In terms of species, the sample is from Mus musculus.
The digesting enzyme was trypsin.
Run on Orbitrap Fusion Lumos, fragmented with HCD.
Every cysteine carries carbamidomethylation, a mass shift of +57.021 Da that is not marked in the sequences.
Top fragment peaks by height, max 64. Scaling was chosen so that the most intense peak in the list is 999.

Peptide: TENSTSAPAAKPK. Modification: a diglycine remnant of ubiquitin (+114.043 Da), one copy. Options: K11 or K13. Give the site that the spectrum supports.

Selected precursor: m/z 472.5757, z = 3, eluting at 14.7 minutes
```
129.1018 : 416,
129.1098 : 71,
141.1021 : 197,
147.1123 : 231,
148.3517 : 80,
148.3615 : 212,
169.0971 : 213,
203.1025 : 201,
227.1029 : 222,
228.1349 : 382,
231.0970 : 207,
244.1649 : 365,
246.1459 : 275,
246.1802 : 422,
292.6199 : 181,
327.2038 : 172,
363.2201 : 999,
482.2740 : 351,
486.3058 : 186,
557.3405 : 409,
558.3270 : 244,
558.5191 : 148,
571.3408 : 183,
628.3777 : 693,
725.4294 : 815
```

Placement on K11 fits y1 at 147.1123 and y2 at 244.1649; placement on K13 does not. K11 is the modified position, so the peptide reads TENSTSAPAAK(gg)PK.

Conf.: very high
Fragment ions:
363.2201: y6++
725.4294: y6
628.3777: y5
129.1018: y1-H2O
557.3405: y4
244.1649: y2
482.2740: internal PAAK(gg)
147.1123: y1
169.0971: internal AP
231.0970: b2
203.1025: a2
141.1021: internal AP-CO
486.3058: y3